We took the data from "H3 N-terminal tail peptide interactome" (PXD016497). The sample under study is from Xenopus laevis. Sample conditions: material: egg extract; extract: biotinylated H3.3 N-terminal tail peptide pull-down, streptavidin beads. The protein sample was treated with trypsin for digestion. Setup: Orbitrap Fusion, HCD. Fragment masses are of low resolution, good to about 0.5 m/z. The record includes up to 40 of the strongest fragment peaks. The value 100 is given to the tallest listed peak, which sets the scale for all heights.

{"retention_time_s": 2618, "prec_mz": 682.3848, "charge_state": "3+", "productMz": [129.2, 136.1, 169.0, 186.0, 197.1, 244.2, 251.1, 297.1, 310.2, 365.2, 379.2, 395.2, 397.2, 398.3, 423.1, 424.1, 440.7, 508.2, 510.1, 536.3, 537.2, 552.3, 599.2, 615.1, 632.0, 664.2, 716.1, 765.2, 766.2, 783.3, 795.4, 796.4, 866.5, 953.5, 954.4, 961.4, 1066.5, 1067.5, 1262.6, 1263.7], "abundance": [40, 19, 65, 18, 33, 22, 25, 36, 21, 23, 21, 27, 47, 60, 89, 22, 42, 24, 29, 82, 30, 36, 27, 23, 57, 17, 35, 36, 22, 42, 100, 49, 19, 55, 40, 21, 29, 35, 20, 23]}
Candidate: QGQETAPAPVLSAPVLNKPK - 90%
Error: +0.4 ppm | Bonds covered: 9 of 19 | Stretches of unproven order: Q1-G2, Q3-A6, P7-A8, P9-V10, P14-V15, L16-K18, P19-K20
Interpreted peaks: b2 (186.0), y2 (244.2), y7++ (398.3), y5 (599.2), b6 (615.1), y12++ (632.0), y14++ (716.1), b8-H2O (765.2), b8-H2O isotope (766.2), b8 (783.3), y7 (795.4), y7 isotope (796.4), y8 (866.5), y9 (953.5), y9 isotope (954.4), b10-H2O (961.4), y10 (1066.5), y12 (1262.6)